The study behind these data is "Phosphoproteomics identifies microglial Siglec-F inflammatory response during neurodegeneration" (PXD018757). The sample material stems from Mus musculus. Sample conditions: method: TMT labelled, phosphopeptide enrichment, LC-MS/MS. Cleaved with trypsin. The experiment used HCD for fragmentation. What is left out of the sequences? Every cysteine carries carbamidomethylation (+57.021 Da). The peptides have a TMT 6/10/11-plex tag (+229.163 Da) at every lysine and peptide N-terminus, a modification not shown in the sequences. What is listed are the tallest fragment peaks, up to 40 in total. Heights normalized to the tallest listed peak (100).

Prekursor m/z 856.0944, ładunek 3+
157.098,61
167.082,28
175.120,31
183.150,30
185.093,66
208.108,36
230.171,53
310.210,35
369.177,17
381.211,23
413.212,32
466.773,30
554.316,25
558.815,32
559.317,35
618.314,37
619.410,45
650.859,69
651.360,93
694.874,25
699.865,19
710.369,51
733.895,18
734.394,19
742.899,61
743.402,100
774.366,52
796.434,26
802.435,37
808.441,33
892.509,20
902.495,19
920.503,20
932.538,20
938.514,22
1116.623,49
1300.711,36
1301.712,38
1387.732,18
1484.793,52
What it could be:
1. M(+15.99)GPSSS(+79.97)PIPSPSPSPTDSKR 65%
2. M(+15.99)GPSS(+79.97)SPIPSPSPSPTDSKR 25%
Species: Mus musculus
Measured neutral mass: 2565.261 Da
Fragment annotation, assuming the first:
ion	m/z
y_1	175.120
intact tag	230.171
y_3 2+	310.210
int(PSPS)	369.177
y_6 2+	466.773
b_4-CH4SO	554.316
y_8 2+	558.815
y_8 2+ 13C	559.317
b_4	618.314
y_3	619.410
y_10 2+	650.859
y_10 2+ 13C	651.360
y_12-H2O 2+	733.895
y_12-NH3 2+	734.394
y_12 2+	742.899
y_12 2+ 13C	743.402
b_6-H3PO4	774.366
y_6	932.538
y_8	1116.623
y_10	1300.711
y_10 13C	1301.712
y_11	1387.732
y_12	1484.793